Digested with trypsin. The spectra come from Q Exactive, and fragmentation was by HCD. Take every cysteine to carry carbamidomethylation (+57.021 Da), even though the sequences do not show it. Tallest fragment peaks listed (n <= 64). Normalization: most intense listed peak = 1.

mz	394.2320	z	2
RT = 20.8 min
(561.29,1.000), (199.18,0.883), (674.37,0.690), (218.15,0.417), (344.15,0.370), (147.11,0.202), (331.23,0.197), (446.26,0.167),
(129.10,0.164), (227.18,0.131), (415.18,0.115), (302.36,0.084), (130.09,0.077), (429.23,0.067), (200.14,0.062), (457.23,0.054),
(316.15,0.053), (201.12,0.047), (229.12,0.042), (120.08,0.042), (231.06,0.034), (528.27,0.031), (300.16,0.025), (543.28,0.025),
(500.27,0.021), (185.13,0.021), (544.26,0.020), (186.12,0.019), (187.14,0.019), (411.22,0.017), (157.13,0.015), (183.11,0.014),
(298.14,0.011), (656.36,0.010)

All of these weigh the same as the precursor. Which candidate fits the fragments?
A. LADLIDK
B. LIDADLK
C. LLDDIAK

Select C (LLDDIAK).

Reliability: near certain, 99%
Annotation: y1 at 147.11 | y2 at 218.15 | y3 at 331.23 | y4 at 446.26 | y5 at 561.29 | y6 at 674.37 | b2 at 227.18 | b4 at 457.23 | y1-H2O at 129.10 | y1-NH3 at 130.09 | y2-H2O at 200.14 | y2-NH3 at 201.12 | y4-NH3 at 429.23 | y5-H2O at 543.28 | y5-NH3 at 544.26 | y6-H2O at 656.36 | a2 at 199.18 | internal IA-CO at 157.13 | internal IA at 185.13 | internal LD at 229.12 | internal DD at 231.06 | internal DIA at 300.16 | internal LDD at 344.15 | internal DDIA at 415.18